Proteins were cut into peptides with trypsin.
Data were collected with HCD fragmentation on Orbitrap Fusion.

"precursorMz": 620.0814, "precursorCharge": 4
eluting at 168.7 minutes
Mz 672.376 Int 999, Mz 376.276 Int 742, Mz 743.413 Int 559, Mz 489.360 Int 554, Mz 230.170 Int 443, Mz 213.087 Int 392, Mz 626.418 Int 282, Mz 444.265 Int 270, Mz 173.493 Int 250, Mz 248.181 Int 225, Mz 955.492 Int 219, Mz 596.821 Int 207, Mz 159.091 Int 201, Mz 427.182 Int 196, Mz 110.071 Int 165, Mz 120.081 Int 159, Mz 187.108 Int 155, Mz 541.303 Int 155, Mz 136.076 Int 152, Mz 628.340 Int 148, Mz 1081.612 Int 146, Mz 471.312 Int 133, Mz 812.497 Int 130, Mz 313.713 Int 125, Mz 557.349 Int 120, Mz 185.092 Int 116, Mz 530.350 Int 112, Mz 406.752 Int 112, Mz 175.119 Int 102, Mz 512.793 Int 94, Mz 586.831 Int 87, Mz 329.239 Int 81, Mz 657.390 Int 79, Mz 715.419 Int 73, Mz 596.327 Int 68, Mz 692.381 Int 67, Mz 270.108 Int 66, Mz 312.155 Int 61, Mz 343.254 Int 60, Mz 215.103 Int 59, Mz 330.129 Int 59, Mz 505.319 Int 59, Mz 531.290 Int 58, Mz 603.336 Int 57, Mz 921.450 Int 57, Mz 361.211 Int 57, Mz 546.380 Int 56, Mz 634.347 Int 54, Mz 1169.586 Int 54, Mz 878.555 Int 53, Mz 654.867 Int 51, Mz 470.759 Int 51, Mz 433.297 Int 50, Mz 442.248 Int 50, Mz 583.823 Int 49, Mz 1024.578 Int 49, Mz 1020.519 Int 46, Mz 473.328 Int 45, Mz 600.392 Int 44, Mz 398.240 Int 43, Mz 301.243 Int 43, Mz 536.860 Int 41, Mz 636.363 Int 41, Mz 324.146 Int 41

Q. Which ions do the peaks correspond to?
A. 376.276 = y1 +K(tmt), 489.360 = y2 +L, 626.418 = y3 +H, 313.713 = y3++, 812.497 = y4 +W, 406.752 = y4++, 1024.578 = y6 +PD, 512.793 = y6++, 541.303 = y7++ +G, 654.867 = y9++ +VQ, 329.239 = b1 +(tmt)-V, 444.265 = b2 +D, 557.349 = b3 +I, 672.376 = b4 +D, 743.413 = b5 +A, 955.492 = b7 +PD, 1169.586 = b9 +VD, 398.240 = y4-NH3++, 596.327 = y8-H2O++, 596.821 = y8-NH3++, 301.243 = a1, 715.419 = a5, 185.092 = PD-CO internal, 187.108 = DV-CO internal, 213.087 = PD internal, 215.103 = DV internal, 270.108 = GPD internal, 312.155 = PDV internal, 324.146 = WH internal, 330.129 = DVD internal, 427.182 = PDVD internal, 110.071 = imm(H), 159.091 = imm(W), 230.170 = whole tag

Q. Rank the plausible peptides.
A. (tmt)-VDIDAPDVDVQGPDWHLK(tmt)
Probability correct: 0.99
Other candidates: none

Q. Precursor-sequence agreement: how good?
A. The calculated m/z comes out at 620.0824, for an error of -1.6 ppm.

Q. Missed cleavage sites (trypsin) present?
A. No, none.

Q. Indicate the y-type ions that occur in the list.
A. y1, y2, y3, y4, y6, y7 and y9.